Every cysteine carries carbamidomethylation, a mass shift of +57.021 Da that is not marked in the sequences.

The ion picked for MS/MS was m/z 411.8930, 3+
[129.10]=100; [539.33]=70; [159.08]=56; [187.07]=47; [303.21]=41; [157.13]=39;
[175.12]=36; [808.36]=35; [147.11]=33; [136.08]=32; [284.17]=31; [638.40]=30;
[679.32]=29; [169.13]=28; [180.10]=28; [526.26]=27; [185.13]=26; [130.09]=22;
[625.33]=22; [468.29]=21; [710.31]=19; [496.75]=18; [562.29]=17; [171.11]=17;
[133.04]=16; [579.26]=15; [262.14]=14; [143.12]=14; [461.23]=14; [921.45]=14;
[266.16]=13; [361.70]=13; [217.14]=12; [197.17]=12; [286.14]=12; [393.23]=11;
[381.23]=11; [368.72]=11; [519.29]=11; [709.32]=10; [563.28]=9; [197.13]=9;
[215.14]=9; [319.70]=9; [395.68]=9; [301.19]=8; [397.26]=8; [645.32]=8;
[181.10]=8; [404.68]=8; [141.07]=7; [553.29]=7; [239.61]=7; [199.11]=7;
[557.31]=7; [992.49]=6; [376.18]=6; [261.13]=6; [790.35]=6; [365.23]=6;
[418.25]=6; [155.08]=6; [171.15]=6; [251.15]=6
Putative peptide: KLALECTDKR
Conf.: very high
Runners-up: n/a
Modifications: only the fixed ones | Calculated monoisotopic mass: 1232.6547 Da | Bonds covered: 8 of 9 | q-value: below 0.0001 | From protein: Vinculin (A0A8R2M8N6) | Organism: Bombyx mori | Residues the ladder does not order: T7-D8
Annotated peaks:
[129.10]=100 <unassigned>; [539.33]=70 <unassigned>; [159.08]=56 <unassigned>; [187.07]=47 <unassigned>; [303.21]=41 <y2>; [157.13]=39 <unassigned>;
[175.12]=36 <y1>; [808.36]=35 <y6>; [147.11]=33 <unassigned>; [136.08]=32 <unassigned>; [284.17]=31 <unassigned>; [638.40]=30 <unassigned>;
[679.32]=29 <y5>; [169.13]=28 <unassigned>; [180.10]=28 <unassigned>; [526.26]=27 <unassigned>; [185.13]=26 <unassigned>; [130.09]=22 <unassigned>;
[625.33]=22 <unassigned>; [468.29]=21 <unassigned>; [710.31]=19 <unassigned>; [496.75]=18 <y8²⁺>; [562.29]=17 <unassigned>; [171.11]=17 <unassigned>;
[133.04]=16 <Imm-C(cam)>; [579.26]=15 <unassigned>; [262.14]=14 <unassigned>; [143.12]=14 <unassigned>; [461.23]=14 <y7²⁺>; [921.45]=14 <y7>;
[266.16]=13 <unassigned>; [361.70]=13 <unassigned>; [217.14]=12 <unassigned>; [197.17]=12 <unassigned>; [286.14]=12 <unassigned>; [393.23]=11 <unassigned>;
[381.23]=11 <unassigned>; [368.72]=11 <unassigned>; [519.29]=11 <y4>; [709.32]=10 <unassigned>; [563.28]=9 <unassigned>; [197.13]=9 <unassigned>;
[215.14]=9 <unassigned>; [319.70]=9 <unassigned>; [395.68]=9 <y6-H2O²⁺>; [301.19]=8 <unassigned>; [397.26]=8 <unassigned>; [645.32]=8 <unassigned>;
[181.10]=8 <unassigned>; [404.68]=8 <y6²⁺>; [141.07]=7 <unassigned>; [553.29]=7 <y9²⁺>; [239.61]=7 <unassigned>; [199.11]=7 <unassigned>;
[557.31]=7 <unassigned>; [992.49]=6 <y8>; [376.18]=6 <unassigned>; [261.13]=6 <unassigned>; [790.35]=6 <y6-H2O>; [365.23]=6 <unassigned>;
[418.25]=6 <unassigned>; [155.08]=6 <unassigned>; [171.15]=6 <unassigned>; [251.15]=6 <unassigned>
Likely also present: DAVAAIHK, charge 2, m/z 412.74; its peaks: 147.11 (y1) | 187.07 (b2) | 284.17 (y2) | 286.14 (b3) | 397.26 (y3) | 468.29 (y4) | 539.33 (y5) | 638.40 (y6)

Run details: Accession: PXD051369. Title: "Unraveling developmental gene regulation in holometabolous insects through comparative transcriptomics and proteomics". Taxonomy: Bombyx mori. Recorded for this sample: material: whole animal; time: pupa, day 3 post-pupation; stage: pupa. Cleavage enzyme: trypsin. Instrument and fragmentation method: Orbitrap Exploris 480, HCD.